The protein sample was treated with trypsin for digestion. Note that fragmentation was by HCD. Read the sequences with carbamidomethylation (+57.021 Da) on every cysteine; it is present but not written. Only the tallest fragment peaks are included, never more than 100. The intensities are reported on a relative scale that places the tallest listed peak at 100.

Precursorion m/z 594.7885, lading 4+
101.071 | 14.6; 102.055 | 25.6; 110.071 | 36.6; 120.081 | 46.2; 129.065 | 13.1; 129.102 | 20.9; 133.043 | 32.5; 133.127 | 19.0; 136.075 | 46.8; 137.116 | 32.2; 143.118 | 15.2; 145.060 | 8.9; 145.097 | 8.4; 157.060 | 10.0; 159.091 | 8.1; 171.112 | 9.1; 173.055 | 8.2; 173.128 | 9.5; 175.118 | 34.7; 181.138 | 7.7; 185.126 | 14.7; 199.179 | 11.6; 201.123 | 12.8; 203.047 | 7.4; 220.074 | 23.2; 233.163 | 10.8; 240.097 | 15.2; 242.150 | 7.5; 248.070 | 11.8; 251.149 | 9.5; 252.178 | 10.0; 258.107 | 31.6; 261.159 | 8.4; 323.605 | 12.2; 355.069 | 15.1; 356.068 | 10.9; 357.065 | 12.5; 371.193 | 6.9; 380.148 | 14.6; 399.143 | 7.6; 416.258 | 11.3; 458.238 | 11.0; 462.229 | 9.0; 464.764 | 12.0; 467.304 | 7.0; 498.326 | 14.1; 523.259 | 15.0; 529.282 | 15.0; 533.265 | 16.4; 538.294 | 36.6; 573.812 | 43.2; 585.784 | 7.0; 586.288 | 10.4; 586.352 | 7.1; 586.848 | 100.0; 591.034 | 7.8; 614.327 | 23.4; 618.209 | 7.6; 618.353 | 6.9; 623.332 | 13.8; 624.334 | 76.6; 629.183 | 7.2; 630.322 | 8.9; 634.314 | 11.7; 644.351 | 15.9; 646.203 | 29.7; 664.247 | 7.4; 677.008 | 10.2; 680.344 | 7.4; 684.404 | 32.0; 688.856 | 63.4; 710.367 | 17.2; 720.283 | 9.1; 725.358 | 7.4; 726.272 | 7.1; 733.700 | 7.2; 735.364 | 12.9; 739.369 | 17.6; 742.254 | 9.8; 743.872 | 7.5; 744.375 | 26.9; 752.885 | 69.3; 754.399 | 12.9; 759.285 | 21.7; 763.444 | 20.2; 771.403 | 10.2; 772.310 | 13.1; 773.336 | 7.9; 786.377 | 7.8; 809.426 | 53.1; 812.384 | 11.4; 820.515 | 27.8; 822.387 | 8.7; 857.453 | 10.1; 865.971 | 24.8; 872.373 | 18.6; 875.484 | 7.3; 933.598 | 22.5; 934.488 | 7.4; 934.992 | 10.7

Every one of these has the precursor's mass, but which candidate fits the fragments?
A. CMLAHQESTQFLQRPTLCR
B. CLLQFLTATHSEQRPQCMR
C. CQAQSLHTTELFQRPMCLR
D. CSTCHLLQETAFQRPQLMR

D
A count of matched b and y ions gives 4 for A, 2 for B, 3 for C and 20 for D.

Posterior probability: 99%
Marked peaks: 624.334 y10++, 752.885 y12++, 688.856 y11++, 809.426 y13++, 120.081 immonium F, 573.812 y9++, 110.071 immonium H, 538.294 y8++, 175.118 y1, 133.043 a1, 258.107 int. QE, 646.203 b5, 744.375 y12-NH3++, 102.055 immonium E, 865.971 y14++, 220.074 a2, 759.285 b6, 872.373 b7, 739.369 y18+++, 710.367 y17+++, 644.351 y5, 240.097 int. QE-H2O, 101.071 immonium Q, 380.148 b6++, 623.332 y15+++, 323.605 b5++, 464.764 y7++, 248.070 b2, 934.992 y15++ M+1, 857.453 y14-NH3++, 251.149 int. HL, 618.209 a5, 399.143 int. TCH, 743.872 y12-H2O++, 242.150 int. LQ, 680.344 y11-NH3++, 934.488 y15++, 371.193 int. LQE